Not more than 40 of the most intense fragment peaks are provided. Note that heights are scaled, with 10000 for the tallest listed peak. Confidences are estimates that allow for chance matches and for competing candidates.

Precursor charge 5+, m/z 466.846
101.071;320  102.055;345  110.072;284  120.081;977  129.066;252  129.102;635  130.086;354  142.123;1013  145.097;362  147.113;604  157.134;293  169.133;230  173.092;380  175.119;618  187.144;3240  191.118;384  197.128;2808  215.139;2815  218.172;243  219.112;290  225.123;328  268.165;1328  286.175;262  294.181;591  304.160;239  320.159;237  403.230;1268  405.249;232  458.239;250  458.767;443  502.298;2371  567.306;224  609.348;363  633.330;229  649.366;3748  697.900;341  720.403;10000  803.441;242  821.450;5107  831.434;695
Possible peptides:
1. ELEQNANHPHRIEIQNIFK | about even
Precursor neutral mass: 2329.194 Da
Labelled peaks: immonium Q (101.07); a1 (102.06); immonium H (110.07); immonium F (120.08); y1-H2O (129.10); y1-NH3 (130.09); y1 (147.11); a2 (215.14); b2-H2O (225.12); y2 (294.18); y5 (649.37); y11++ (697.90)
Probably mixed in: ITAFVVER, charge 2, m/z 467.77; its peaks: y1 (175.12); b3 (286.18); y2 (304.16); y3 (403.23); y4 (502.30); y6 (720.40); y7 (821.45)

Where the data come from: The sample material stems from Mus musculus. The digestion used trypsin. The peptide ions were fragmented by HCD; the mass spectrometer was Q Exactive HF.